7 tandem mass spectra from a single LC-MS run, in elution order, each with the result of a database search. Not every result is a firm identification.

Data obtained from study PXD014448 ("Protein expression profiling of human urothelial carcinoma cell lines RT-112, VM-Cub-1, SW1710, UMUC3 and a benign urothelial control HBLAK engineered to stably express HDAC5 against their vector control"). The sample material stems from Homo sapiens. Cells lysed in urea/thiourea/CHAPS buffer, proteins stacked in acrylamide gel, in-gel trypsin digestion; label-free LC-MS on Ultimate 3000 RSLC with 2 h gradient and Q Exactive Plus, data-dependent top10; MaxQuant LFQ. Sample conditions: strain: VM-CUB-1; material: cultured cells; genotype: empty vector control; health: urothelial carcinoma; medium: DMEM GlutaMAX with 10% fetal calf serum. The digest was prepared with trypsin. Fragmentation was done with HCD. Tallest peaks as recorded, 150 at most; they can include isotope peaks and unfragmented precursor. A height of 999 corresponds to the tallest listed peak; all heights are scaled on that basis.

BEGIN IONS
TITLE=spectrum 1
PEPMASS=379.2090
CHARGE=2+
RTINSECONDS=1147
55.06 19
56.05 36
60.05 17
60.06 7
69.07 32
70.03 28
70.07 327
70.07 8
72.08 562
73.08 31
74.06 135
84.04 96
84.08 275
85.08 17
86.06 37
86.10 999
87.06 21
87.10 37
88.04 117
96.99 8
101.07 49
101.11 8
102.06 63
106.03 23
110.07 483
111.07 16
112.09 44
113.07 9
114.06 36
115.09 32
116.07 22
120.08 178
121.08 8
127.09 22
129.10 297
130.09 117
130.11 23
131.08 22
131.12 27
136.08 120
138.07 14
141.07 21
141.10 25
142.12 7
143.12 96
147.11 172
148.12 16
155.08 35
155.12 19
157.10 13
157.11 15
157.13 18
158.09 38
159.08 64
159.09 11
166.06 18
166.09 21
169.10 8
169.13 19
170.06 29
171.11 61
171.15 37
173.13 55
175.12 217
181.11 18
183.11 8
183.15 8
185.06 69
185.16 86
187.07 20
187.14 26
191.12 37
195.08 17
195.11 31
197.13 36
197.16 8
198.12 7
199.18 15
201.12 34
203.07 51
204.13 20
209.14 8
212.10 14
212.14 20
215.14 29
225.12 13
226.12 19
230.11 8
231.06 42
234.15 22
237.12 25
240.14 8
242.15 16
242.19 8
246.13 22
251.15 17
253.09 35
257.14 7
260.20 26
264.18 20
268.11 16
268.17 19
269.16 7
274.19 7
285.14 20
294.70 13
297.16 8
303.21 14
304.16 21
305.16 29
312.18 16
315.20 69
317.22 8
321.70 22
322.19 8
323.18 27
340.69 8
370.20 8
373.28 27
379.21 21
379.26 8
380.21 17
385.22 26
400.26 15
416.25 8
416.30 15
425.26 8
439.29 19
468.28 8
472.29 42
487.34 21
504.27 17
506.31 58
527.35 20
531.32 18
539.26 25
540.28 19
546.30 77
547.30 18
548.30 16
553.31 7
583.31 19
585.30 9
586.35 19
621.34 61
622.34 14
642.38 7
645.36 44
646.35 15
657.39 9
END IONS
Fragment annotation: no ion series assigned
Assignment: unassigned

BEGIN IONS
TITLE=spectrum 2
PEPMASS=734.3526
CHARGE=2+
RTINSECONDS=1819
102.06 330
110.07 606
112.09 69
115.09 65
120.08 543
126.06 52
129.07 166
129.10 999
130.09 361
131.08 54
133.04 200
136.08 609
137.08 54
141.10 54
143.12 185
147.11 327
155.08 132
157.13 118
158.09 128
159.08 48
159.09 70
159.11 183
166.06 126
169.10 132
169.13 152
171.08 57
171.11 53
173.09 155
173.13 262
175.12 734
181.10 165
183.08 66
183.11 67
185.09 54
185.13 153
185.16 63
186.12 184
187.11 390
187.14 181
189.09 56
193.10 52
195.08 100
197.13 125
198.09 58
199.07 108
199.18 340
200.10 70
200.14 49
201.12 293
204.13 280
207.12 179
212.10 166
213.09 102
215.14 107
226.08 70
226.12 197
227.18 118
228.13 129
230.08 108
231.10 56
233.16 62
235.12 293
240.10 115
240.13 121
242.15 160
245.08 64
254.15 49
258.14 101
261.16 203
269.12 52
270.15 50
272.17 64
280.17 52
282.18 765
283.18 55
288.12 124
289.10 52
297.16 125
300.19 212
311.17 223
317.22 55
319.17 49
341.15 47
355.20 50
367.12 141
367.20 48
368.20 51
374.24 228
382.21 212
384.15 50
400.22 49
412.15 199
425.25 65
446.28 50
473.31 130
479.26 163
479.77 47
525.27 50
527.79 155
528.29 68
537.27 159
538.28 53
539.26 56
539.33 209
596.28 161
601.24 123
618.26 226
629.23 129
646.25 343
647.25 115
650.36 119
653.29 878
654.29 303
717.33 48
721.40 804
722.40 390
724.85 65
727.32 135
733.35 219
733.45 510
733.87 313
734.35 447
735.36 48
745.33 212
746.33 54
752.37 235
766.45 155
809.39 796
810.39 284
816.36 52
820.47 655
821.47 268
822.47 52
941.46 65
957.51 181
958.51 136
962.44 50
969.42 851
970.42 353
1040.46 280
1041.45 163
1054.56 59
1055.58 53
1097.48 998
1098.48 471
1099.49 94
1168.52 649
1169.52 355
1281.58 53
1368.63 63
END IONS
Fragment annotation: no ion series assigned
Assignment: not identified

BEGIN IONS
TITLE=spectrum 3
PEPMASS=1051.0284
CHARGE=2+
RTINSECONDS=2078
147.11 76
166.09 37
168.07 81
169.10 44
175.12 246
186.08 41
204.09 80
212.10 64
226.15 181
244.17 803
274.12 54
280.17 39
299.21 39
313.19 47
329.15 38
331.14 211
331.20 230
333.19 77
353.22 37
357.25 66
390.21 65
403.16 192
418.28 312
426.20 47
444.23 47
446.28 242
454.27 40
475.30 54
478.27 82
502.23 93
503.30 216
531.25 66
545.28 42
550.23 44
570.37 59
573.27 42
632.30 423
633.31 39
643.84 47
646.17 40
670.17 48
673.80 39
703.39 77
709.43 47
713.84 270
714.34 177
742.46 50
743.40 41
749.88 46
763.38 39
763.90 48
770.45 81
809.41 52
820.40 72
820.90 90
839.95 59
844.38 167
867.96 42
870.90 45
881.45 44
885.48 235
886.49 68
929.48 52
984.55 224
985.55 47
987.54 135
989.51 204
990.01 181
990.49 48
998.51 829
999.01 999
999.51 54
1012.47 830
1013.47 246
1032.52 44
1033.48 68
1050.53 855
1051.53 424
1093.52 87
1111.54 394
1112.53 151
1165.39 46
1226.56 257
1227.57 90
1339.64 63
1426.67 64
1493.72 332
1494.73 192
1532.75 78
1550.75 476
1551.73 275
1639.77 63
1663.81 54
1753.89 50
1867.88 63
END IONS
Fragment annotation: no ion series assigned
Assignment: no confident match

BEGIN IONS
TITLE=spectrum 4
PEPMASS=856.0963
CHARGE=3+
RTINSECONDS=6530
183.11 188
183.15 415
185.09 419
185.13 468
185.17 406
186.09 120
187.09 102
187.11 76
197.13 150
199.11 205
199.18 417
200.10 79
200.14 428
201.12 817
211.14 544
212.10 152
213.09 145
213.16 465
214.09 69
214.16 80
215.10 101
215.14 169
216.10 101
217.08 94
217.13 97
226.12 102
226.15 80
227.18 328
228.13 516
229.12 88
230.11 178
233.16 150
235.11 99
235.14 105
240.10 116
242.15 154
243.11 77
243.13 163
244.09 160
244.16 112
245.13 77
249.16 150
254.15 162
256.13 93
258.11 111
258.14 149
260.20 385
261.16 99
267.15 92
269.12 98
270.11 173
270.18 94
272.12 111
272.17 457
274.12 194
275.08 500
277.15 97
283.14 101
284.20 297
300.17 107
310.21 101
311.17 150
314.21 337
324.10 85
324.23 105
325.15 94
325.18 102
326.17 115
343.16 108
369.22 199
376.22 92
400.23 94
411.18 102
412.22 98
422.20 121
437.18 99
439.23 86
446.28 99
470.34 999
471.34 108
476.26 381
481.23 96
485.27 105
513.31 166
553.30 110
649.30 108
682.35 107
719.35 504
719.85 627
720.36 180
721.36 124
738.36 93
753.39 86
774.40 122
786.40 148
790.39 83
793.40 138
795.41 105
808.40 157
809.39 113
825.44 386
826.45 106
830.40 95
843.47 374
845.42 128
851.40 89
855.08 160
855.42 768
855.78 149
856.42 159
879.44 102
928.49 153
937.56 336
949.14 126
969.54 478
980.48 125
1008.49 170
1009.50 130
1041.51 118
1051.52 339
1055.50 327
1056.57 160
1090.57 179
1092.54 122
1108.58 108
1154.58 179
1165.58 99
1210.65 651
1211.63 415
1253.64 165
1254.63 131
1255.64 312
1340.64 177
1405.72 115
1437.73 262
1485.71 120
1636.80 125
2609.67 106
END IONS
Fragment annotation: no ion series assigned
Assignment: unassigned

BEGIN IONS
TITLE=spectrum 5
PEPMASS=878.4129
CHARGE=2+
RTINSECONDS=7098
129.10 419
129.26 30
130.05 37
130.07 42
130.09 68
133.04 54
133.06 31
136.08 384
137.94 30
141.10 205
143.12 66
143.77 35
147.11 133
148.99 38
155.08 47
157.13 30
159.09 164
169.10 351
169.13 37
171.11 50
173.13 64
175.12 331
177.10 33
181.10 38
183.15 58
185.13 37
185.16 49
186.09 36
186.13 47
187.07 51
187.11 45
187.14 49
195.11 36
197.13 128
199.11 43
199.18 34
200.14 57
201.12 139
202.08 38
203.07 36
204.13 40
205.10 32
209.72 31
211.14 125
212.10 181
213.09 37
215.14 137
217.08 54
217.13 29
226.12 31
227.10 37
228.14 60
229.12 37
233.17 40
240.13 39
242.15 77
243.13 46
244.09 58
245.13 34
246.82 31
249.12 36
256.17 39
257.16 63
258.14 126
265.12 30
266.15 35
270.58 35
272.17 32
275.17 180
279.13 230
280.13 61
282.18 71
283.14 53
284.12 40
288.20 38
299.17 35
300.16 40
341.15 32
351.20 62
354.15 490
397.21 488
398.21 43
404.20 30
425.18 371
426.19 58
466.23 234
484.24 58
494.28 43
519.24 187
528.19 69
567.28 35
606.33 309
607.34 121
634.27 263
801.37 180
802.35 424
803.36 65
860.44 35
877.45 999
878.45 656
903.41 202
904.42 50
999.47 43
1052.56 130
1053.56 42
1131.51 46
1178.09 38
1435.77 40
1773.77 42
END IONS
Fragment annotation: no ion series assigned
Assignment: no confident match

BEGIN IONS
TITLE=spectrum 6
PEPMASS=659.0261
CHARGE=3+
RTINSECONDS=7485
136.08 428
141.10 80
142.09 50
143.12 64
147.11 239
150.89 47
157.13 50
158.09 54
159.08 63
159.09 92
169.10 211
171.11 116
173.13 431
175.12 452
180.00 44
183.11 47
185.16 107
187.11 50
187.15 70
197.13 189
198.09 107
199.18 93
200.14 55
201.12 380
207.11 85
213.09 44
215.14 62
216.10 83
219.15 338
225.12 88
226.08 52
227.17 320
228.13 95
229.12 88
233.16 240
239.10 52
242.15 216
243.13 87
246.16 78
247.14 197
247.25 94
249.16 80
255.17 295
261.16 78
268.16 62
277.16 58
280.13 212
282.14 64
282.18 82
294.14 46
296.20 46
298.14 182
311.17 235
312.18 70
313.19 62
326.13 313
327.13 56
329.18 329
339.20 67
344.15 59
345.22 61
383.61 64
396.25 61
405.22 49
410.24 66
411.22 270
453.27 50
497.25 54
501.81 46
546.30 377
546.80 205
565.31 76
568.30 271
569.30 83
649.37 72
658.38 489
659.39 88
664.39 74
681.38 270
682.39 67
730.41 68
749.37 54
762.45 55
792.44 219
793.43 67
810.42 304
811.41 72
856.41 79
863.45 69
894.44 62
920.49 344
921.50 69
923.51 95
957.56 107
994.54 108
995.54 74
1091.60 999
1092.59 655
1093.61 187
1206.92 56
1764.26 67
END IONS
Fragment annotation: no ion series assigned
Assignment: not identified

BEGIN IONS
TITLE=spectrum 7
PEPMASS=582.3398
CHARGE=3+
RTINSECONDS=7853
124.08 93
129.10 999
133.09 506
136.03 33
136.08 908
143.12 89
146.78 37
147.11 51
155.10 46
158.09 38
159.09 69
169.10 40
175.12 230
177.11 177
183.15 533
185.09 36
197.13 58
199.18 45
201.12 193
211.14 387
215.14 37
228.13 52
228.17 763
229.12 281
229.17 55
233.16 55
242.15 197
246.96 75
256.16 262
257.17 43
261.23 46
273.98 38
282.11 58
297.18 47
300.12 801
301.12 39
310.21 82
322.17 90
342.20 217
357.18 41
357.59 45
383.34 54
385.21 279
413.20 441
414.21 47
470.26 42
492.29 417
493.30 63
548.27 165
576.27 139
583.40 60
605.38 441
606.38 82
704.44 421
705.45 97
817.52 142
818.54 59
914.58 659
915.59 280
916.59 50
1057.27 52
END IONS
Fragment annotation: no ion series assigned
Assignment: unassigned